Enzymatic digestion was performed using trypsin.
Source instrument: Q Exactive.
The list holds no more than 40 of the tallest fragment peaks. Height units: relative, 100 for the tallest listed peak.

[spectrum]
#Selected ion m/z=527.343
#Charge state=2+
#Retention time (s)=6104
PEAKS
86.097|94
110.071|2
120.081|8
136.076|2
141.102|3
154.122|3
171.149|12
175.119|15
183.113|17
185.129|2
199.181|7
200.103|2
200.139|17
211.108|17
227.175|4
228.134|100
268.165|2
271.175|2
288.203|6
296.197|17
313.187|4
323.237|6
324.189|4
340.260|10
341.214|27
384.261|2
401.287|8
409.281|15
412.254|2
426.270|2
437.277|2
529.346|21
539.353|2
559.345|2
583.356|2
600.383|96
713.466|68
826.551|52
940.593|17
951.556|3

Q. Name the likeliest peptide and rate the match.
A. LNLLAQLIR - 99%

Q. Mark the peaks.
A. 228.134 is b2, 600.383 is y5, 86.097 is immonium L/I, 713.466 is y6, 826.551 is y7, 341.214 is b3, 529.346 is y4, 940.593 is y8, 211.108 is b2-NH3, 200.139 is a2, 175.119 is y1, 401.287 is y3, 199.181 is int LL-CO, 288.203 is y2, 227.175 is int LL, 313.187 is int LAQ, 324.189 is b3-NH3, 583.356 is y5-NH3, 437.277 is b4-NH3, 185.129 is int LA, 271.175 is y2-NH3, 384.261 is y3-NH3, 426.270 is int LLAQ, 412.254 is int NLLA, 200.103 is int AQ

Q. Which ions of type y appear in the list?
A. y1, y2, y3, y4, y5, y6, y7 and y8.

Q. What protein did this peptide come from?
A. Large ribosomal subunit protein uL22 (rplV, A0A9W6GWU3, Methylocystis echinoides), residues 29 to 37; it is shared, with other genes numbering 1.

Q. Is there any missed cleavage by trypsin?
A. No site was missed.